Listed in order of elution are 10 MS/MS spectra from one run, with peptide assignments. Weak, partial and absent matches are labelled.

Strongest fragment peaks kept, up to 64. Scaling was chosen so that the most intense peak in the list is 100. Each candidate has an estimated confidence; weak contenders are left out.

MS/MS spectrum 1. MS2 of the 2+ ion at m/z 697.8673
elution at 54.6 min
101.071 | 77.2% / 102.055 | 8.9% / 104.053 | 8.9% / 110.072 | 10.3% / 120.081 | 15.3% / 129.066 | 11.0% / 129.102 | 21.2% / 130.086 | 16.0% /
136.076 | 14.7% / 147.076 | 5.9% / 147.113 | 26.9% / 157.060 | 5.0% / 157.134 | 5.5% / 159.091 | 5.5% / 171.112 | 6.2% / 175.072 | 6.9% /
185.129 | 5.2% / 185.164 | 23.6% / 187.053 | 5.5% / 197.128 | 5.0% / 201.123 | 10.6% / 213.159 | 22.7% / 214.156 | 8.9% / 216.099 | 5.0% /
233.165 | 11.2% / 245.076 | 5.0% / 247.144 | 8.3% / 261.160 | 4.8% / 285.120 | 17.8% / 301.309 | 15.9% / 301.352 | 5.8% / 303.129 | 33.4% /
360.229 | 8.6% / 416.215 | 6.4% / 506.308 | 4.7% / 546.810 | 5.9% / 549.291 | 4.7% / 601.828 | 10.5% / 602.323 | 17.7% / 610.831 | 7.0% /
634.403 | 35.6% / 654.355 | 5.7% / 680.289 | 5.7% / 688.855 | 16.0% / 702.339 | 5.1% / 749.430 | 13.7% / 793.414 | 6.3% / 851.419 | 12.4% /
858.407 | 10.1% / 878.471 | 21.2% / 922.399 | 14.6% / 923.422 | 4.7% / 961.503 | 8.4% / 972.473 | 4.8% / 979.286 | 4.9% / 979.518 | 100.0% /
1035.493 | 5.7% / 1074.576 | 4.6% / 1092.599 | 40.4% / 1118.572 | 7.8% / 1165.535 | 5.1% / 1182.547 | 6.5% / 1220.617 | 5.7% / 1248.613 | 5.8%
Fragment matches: 147.113 y1 +K, 634.403 y5, 749.430 y6 +D, 878.471 y7 +E, 979.518 y8 +T, 1092.599 y9 +I, 546.810 y9^2, 610.831 y10^2 +Q, 654.355 y11^2 +S, 175.072 b2 +SS, 303.129 b3 +Q, 416.215 b4 +I, 1248.613 b11, 129.102 y1-H2O, 130.086 y1-NH3, 961.503 y8-H2O, 1074.576 y9-H2O, 601.828 y10-H2O^2, 602.323 y10-NH3^2, 157.060 b2-H2O, 285.120 b3-H2O, 147.076 a2, 1220.617 a11, 688.855 p-H2O^2, 157.134 int AL-CO, 185.129 int AL, 216.099 int SQ, 245.076 int ED, 101.071 imm. Q, 102.055 imm. E, 120.081 imm. F
Peptide candidates:
1. SSQITEDFRALK	99%
Calculated monoisotopic mass: 1393.7201 Da | Protein match: Acyl-CoA 6-desaturase (Fads2, Q9Z0R9) | Organism: Mus musculus | Order taken from the database: F8-L11

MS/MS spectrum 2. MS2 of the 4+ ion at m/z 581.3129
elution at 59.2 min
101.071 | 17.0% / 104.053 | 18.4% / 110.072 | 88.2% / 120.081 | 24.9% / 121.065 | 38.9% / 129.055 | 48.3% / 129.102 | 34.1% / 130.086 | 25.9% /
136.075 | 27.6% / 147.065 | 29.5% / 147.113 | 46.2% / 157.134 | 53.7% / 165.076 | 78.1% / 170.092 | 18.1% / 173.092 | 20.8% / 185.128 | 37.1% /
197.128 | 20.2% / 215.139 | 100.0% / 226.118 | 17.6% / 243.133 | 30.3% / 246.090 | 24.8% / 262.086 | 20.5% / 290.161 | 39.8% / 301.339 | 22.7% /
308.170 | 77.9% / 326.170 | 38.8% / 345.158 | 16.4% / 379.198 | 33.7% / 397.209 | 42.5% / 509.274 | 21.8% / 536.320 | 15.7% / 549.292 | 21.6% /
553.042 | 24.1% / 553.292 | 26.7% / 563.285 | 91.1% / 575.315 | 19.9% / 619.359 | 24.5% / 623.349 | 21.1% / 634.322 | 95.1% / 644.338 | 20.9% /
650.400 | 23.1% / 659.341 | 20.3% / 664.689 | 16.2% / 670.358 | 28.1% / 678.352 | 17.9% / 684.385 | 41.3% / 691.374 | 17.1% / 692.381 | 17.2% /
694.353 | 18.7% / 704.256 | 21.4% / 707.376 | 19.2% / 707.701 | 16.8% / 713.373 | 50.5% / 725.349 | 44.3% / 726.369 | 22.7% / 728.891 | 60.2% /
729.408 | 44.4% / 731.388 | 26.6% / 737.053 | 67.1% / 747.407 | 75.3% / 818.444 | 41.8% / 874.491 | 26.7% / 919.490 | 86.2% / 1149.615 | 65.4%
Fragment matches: 147.113 y1 +K, 650.400 y5, 874.491 y7 +SH, 670.358 y16^3, 713.373 y17^3 +E, 737.053 y18^3 +A, 553.042 y18^4, 185.128 b2 +LA, 553.292 b9^2, 659.341 b16^3, 129.102 y1-H2O, 130.086 y1-NH3, 157.134 a2, 101.071 imm. Q, 110.072 imm. H, 120.081 imm. F
Peptide candidates:
1. LAEQHRQIEETLSHFRLSK	90%
Calculated monoisotopic mass: 2321.2240 Da | Protein match: Hexokinase-1 (Hk1, P17710) | Organism: Mus musculus | Order taken from the database: Q4-E9, E10-L12, S13-H14, F15-R16, L17-S18
Looks chimeric with: EITALAPSTMK (2+, m/z 581.31): 243.133 b2, 379.198 y3, 563.285 y5, 634.322 y6, 747.407 y7, 818.444 y8, 919.490 y9

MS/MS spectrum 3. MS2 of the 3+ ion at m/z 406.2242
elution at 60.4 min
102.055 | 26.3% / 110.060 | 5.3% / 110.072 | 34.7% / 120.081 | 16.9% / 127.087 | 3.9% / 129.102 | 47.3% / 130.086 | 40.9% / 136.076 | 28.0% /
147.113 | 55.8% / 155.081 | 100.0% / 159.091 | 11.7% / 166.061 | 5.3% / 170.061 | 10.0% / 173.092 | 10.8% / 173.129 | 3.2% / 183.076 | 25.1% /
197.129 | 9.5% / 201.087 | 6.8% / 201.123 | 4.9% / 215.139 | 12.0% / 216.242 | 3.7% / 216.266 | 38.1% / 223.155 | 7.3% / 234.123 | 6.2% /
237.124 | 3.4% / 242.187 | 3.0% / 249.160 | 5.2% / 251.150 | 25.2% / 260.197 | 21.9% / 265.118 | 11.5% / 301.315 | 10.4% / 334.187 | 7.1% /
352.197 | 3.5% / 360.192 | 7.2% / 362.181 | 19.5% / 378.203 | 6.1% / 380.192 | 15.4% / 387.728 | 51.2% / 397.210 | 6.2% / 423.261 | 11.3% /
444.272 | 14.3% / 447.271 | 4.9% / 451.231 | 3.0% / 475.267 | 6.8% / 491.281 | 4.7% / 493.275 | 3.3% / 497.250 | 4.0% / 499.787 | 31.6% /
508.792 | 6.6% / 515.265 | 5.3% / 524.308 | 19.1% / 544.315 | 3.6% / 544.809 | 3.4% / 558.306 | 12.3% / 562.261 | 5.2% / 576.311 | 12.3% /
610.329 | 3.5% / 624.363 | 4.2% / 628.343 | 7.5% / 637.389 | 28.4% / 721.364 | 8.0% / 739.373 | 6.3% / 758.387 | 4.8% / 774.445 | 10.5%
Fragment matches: 147.113 y1 +K, 260.197 y2 +L, 423.261 y3 +Y, 524.308 y4 +T, 637.389 y5 +L, 774.445 y6 +H, 387.728 y6^2, 444.272 y7^2 +L, 508.792 y8^2 +E, 544.315 y9^2 +A, 201.087 b2 +EA, 129.102 y1-H2O, 130.086 y1-NH3, 242.187 y2-H2O, 499.787 y8-H2O^2, 183.076 b2-H2O, 562.261 b5-H2O, 102.055 a1, 173.092 a2, 197.129 int LT-H2O, 215.139 int LT, 223.155 int LH-CO, 237.124 int TY-CO, 251.150 int LH, 265.118 int TY, 334.187 int HLT-H2O, 352.197 int HLT, 360.192 int LTY-H2O, 362.181 int ELH-H2O, 378.203 int LTY, 380.192 int ELH, 451.231 int AELH, 493.275 int ELHL, 515.265 int HLTY, 110.072 imm. H, 136.076 imm. Y
Peptide candidates:
1. EAELHLTYLK	99%
Calculated monoisotopic mass: 1215.6499 Da | Protein match: RING finger protein 214 (Rnf214, Q8BFU3) | Organism: Mus musculus | Order taken from the database: none

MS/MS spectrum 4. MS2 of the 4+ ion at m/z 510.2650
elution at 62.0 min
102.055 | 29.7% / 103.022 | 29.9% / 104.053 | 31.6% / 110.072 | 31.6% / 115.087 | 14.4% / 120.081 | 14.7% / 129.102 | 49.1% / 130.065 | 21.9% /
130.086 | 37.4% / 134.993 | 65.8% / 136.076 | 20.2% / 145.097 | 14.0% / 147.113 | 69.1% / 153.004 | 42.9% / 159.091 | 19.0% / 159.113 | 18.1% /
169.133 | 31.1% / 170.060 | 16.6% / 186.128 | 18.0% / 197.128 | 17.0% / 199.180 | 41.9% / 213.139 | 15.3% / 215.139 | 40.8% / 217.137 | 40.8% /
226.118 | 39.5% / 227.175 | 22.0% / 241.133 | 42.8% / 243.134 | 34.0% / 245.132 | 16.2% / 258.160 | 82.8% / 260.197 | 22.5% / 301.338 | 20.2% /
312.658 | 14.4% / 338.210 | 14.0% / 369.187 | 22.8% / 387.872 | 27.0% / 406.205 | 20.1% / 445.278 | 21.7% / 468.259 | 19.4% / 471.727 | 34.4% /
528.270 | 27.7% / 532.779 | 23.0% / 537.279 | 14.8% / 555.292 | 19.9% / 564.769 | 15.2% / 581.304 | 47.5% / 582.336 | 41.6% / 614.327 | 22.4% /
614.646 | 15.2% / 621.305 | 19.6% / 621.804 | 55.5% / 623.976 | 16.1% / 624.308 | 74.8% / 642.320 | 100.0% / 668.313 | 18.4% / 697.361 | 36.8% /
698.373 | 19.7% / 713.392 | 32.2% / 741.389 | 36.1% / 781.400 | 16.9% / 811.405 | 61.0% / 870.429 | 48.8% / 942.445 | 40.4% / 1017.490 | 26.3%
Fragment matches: 147.113 y1 +K, 260.197 y2 +L, 528.270 y9^2, 870.429 b8, 129.102 y1-H2O, 130.086 y1-NH3, 102.055 imm. E, 120.081 imm. F
Peptide candidates:
1. KADNPQCLLGDFVTEFLK	60%
2. something unlisted	40%

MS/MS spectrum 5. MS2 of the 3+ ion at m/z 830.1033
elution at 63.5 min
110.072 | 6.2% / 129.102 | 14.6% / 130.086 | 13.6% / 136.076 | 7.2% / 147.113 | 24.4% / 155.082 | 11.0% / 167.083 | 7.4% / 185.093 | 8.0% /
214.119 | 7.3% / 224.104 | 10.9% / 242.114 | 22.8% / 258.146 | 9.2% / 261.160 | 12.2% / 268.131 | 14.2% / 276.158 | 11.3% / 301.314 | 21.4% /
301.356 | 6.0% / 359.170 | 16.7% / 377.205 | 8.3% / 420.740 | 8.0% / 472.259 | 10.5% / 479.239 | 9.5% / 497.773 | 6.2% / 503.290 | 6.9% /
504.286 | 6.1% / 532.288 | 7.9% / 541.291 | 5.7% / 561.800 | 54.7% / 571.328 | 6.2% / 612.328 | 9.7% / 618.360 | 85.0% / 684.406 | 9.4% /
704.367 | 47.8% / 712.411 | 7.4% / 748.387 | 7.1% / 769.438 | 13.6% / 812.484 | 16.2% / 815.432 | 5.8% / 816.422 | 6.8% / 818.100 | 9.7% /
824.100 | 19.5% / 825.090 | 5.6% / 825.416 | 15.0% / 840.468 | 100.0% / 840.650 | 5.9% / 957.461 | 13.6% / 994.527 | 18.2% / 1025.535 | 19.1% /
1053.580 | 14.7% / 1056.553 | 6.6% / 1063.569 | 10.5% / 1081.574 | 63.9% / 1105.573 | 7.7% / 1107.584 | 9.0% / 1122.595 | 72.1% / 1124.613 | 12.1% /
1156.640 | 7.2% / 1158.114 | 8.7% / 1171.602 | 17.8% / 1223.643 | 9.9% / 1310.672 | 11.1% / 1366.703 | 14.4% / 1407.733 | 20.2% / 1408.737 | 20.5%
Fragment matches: 147.113 y1 +K, 276.158 y2 +E, 377.205 y3 +T, 1025.535 y8, 1122.595 y9 +P, 561.800 y9^2, 1223.643 y10 +T, 612.328 y10^2, 1310.672 y11 +S, 1407.733 y12 +P, 704.367 y12^2, 712.411 b8, 769.438 b9 +G, 840.468 b10 +A, 420.740 b10^2, 994.527 b12 +PG, 497.773 b12^2, 1081.574 b13 +S, 541.291 b13^2, 1366.703 b16 +PST, 1056.553 b22^2, 1171.602 b24^2 +TE, 129.102 y1-H2O, 130.086 y1-NH3, 258.146 y2-H2O, 1105.573 y9-NH3, 1063.569 b13-H2O, 532.288 b13-H2O^2, 1053.580 a13, 824.100 p-H2O^3, 155.082 int PG, 167.083 int SP-H2O, 185.093 int SP, 214.119 int GGV, 224.104 int PGS-H2O, 242.114 int PGS, 1408.737 y12+i
Peptide candidates:
1. AASLRGGVGAPGSPSTPPTRFFTEK	99%
Calculated monoisotopic mass: 2487.2870 Da | Protein match: Protein phosphatase 1H (Ppm1h, Q3UYC0) | Organism: Mus musculus | Order taken from the database: A1-V8, P11-G12, P18-F22

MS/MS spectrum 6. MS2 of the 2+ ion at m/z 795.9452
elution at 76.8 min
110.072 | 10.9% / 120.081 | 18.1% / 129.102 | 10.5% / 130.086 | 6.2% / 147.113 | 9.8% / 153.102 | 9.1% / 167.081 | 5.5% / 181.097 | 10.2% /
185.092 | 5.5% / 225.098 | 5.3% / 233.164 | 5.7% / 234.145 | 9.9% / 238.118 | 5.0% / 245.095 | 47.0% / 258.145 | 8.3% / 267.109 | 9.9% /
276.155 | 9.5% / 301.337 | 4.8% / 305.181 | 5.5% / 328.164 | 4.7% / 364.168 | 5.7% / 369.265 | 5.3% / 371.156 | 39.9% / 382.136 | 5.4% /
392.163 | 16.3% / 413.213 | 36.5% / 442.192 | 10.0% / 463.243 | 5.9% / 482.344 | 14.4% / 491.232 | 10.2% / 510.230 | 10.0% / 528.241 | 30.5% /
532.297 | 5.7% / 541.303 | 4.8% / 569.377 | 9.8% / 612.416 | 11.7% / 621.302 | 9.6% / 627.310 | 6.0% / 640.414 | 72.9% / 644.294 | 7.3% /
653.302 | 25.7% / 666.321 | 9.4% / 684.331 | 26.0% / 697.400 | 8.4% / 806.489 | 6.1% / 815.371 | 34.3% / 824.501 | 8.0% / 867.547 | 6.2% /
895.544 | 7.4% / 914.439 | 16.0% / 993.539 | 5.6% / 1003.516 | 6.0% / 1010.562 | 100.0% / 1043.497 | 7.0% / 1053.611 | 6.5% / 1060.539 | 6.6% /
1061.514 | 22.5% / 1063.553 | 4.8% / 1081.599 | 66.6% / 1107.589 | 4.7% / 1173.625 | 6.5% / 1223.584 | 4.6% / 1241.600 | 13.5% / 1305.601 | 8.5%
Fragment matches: 147.113 y1 +K, 234.145 y2 +S, 305.181 y3 +A, 1003.516 b8, 1060.539 b9 +G, 1173.625 b10 +I, 129.102 y1-H2O, 130.086 y1-NH3, 120.081 imm. F
Peptide candidates:
1. ITRQEFIDGILASK	90%
Calculated monoisotopic mass: 1589.8777 Da | Protein match: Microtubule-actin cross-linking factor 1, isoforms 6/7 (Macf1, Q69ZZ9) | Organism: Mus musculus | Order taken from the database: I1-D8

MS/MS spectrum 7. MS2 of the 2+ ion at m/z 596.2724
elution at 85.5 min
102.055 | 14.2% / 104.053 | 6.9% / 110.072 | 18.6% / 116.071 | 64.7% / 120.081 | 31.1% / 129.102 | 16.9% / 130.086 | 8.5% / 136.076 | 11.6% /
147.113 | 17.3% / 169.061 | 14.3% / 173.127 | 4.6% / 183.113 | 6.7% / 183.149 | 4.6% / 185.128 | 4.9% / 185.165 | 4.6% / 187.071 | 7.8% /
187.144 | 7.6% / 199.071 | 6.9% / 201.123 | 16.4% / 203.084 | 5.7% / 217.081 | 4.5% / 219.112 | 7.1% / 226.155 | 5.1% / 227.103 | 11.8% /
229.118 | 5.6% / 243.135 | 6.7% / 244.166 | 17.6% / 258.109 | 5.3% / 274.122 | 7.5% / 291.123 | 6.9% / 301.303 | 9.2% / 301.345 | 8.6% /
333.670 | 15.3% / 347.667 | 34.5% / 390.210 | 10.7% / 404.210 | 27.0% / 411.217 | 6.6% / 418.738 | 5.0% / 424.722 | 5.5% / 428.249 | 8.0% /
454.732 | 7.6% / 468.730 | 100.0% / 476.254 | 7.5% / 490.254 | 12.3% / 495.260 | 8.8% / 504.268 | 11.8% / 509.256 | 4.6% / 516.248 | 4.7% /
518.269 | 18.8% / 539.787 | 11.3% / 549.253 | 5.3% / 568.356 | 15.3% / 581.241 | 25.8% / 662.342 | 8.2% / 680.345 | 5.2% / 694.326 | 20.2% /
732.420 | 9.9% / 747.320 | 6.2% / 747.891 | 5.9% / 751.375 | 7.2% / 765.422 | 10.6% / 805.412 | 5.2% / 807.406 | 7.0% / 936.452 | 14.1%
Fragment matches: 116.071 y1 +P, 203.084 b2 +MA, 274.122 b3 +A, 516.248 b5 +LE, 747.320 b7 +QC, 227.103 y2-H2O, 102.055 imm. E, 104.053 imm. M
Peptide candidates:
1. MAALEQCLSEP	90%
Calculated monoisotopic mass: 1190.5311 Da | Protein match: Neurochondrin (Ncdn, Q9Z0E0) | Organism: Mus musculus | Order taken from the database: M1-A2, L4-E5, Q6-C7, L8-E10

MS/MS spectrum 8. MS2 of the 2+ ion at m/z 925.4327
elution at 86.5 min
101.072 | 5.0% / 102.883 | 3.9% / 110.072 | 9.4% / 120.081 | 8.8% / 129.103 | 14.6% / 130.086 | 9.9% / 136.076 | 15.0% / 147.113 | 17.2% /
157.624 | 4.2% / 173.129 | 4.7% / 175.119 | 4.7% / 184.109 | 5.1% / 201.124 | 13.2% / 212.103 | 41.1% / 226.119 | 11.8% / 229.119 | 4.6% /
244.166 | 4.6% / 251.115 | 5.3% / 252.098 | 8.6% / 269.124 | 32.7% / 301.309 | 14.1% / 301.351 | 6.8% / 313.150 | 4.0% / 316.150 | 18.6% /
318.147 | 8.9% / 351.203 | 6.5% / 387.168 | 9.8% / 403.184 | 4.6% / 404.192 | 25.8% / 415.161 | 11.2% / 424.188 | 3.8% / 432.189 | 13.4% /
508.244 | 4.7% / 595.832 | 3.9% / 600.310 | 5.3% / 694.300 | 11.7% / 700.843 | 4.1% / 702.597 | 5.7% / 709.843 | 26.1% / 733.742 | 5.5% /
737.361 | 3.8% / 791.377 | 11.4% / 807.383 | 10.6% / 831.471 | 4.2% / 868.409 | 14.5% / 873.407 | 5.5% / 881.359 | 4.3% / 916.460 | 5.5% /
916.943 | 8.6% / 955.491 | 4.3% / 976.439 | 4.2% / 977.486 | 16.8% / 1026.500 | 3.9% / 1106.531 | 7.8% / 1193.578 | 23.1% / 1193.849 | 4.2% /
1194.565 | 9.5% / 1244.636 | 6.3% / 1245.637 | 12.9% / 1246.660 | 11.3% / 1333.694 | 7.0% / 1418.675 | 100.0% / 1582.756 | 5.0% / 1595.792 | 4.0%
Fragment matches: 175.119 y1 +R, 508.244 y4 +CMV, 694.300 y6 +GE, 807.383 y7 +L, 977.486 y9 +GL, 1106.531 y10 +E, 1193.578 y11 +S, 1418.675 y13 +PQ, 709.843 y13^2, 791.377 y14^2 +Y, 868.409 y16^2 +PG, 212.103 b2 +NP, 269.124 b3 +G, 432.189 b4 +Y, 700.843 y13-H2O^2, 251.115 b3-H2O, 252.098 b3-NH3, 415.161 b4-NH3, 184.109 a2, 404.192 a4, 226.119 int PQ, 313.150 int PQS, 101.072 imm. Q, 136.076 imm. Y
Peptide candidates:
1. NPGYPQSEGLLGECMVR	99%
Calculated monoisotopic mass: 1848.8499 Da | Protein match: Endophilin-A2 (Sh3gl1, Q62419) | Organism: Mus musculus | Order taken from the database: P5-Q6, G9-L10, G12-E13, C14-V16

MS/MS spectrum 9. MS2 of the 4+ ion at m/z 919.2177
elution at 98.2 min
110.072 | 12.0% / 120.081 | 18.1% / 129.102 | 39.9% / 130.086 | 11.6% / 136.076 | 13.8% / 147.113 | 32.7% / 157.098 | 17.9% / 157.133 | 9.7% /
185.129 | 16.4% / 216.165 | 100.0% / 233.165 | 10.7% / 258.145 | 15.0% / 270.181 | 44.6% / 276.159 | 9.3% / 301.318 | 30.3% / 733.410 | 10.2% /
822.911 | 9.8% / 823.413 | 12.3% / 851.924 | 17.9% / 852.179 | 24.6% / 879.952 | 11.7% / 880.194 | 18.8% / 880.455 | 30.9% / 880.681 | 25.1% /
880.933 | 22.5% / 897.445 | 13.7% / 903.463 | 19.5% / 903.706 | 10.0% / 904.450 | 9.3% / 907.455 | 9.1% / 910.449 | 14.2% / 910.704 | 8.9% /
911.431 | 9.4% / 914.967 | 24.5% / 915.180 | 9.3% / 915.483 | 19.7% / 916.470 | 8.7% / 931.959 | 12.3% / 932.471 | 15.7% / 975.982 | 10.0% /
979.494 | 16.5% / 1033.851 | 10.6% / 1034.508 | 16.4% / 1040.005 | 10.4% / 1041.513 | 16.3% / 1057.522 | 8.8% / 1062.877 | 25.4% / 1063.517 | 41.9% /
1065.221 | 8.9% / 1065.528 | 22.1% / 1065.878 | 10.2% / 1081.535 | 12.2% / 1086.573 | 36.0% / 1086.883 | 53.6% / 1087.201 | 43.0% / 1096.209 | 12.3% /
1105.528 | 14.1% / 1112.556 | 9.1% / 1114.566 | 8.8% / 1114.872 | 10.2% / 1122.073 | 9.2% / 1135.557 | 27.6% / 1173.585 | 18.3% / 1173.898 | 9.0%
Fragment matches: 147.113 y1 +K, 276.159 y2 +E, 931.959 y16^2, 1040.005 y18^2 +ES, 1105.528 y19^2 +M, 1033.851 y27^3, 1135.557 y30^3 +FAS, 851.924 y30^4, 880.194 y31^4 +L, 157.098 b2 +GV, 270.181 b3 +L, 130.086 y1-NH3, 258.145 y2-H2O, 129.102 a2, 914.967 p-NH3^4, 110.072 imm. H, 120.081 imm. F, 852.179 y30^4+i
Peptide candidates:
1. GVLFASGQNLARHLMESPANEM[Oxidation]TPTRFAEIIEK	90%
Calculated monoisotopic mass: 3672.8392 Da | Protein match: Cytosol aminopeptidase (Lap3, Q9CPY7) | Organism: Mus musculus | Order taken from the database: G1-V2, F4-S6, G7-L14, E16-S17, P18-I31

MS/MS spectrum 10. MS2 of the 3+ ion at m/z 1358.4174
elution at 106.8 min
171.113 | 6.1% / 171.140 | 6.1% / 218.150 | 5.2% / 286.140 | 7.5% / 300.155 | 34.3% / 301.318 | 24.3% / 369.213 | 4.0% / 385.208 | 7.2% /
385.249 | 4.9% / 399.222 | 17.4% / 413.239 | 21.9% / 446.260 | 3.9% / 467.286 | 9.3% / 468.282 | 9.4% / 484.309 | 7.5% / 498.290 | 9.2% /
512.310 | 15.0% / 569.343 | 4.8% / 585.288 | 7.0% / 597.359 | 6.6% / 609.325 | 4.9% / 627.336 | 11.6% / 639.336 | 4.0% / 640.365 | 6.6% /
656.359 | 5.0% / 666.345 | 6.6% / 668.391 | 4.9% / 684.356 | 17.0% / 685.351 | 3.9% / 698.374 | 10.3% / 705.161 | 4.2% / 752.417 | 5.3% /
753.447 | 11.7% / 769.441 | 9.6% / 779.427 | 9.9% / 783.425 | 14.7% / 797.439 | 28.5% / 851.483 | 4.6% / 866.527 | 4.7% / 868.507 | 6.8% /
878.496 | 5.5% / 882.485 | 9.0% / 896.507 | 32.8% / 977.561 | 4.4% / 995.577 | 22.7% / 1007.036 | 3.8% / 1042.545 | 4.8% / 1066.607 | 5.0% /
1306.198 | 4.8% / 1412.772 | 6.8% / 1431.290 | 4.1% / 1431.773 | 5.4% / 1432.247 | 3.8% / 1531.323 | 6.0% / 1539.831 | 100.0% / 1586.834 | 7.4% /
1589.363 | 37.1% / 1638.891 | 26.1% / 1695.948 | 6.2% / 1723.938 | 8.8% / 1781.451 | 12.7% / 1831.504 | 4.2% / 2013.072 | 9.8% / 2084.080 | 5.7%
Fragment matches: 218.150 y2 +AK, 446.260 y4 +LD, 1586.834 y13, 2013.072 y17, 1007.036 y17^2, 2084.080 y18 +A, 1042.545 y18^2, 1306.198 y23^2, 1539.831 y28^2, 1589.363 y29^2 +V, 1638.891 y30^2 +V, 1723.938 y32^2 +GL, 1781.451 y33^2 +D, 171.113 b2 +LG, 300.155 b3 +E, 413.239 b4 +L, 512.310 b5 +V, 627.336 b6 +D, 684.356 b7 +G, 797.439 b8 +L, 896.507 b9 +V, 995.577 b10 +V, 685.351 y6-H2O, 1531.323 y28-NH3^2, 609.325 b6-H2O, 666.345 b7-H2O, 779.427 b8-H2O, 878.496 b9-H2O, 977.561 b10-H2O, 484.309 a5, 656.359 a7, 769.441 a8, 868.507 a9, 286.140 int DGL, 369.213 int PSAL, 385.208 int LVDG, 399.222 int GELV, 468.282 int PSALV
Peptide candidates:
1. LGELVDGLVVPSALVTAILEAPVTEPRFLEQLQELDAK	90%
Calculated monoisotopic mass: 4072.2348 Da | Protein match: Vacuolar protein sorting-associated protein 52 homolog (Vps52, Q8C754) | Organism: Mus musculus | Order taken from the database: L1-G2, P11-V15, T16-E20, P22-E25, P26-E34, L35-D36, A37-K38

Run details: Sample origin: Mus musculus. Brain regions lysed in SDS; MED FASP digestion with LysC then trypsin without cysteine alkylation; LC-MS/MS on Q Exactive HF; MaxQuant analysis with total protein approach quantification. The enzyme used for digestion was trypsin. Mass spectrometer: Q Exactive HF. Fragmentation method: HCD.